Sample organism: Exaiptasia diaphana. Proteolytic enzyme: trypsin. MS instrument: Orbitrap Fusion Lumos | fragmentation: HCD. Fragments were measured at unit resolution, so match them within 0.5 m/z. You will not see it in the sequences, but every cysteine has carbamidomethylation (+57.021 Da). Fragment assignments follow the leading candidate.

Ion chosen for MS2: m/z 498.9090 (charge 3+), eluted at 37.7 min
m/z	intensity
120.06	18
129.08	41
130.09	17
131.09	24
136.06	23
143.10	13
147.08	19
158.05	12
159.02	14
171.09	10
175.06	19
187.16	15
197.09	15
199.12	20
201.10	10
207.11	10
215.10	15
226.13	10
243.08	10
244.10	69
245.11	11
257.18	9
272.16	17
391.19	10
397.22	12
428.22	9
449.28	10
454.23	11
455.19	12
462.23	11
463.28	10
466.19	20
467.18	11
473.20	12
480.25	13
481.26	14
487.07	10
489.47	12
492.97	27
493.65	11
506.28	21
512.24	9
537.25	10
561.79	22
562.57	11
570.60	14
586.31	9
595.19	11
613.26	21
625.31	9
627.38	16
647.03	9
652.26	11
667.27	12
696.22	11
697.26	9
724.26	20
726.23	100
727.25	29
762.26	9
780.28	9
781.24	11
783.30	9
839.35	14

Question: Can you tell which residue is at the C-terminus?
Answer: Arginine, symbol R.

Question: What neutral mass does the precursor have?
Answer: Multiplying (m/z − 1.00728) by 3 gives a neutral mass of 1493.705 Da.

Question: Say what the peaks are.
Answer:
Y immonium: 136.06
y1: 175.06
y6++: 391.19
y3: 466.19
y8++ or b9-H2O++: 506.28
y4: 537.25
y10++: 627.38
y5: 652.26
y6: 781.24

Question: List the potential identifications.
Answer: QLLEDDEDAYKR, 0.99

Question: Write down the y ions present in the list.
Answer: y1, y3, y4, y5, y6 and y10.

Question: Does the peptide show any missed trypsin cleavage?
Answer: 1 found, after K11.